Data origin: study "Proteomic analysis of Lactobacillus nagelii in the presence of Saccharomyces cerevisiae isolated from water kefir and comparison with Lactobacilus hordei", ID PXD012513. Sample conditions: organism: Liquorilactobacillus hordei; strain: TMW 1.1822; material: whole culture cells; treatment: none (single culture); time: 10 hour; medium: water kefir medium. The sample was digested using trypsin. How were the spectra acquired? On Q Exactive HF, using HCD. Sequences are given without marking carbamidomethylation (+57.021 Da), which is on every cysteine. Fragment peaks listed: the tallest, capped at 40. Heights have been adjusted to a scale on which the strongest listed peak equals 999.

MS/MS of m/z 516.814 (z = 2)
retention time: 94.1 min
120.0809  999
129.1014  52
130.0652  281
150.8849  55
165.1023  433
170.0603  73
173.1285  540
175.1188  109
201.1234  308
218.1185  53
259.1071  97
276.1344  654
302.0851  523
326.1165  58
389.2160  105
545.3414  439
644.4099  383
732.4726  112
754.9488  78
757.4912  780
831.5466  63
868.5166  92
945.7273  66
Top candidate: FQLVGSLLR (confidence 99%)
Modified residues: none; Theoretical neutral mass: 1031.6128 Da; Matched intensity: 71%; Bonds covered: 4 of 8; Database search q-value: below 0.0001; From protein: 5-methyltetrahydropteroyltriglutamate--homocysteine methyltransferase (BSQ49_02030, A0A3Q8C8Q9); Protein positions: 6-14; Species: Liquorilactobacillus hordei
Peak annotations:
- Imm-F, 120.0809
- SL-CO internal, 173.1285
- y1, 175.1188
- SL internal, 201.1234
- b2-NH3, 259.1071
- b2, 276.1344
- b3, 389.2160
- y5, 545.3414
- y6, 644.4099
- y7, 757.4912
- y8-NH3, 868.5166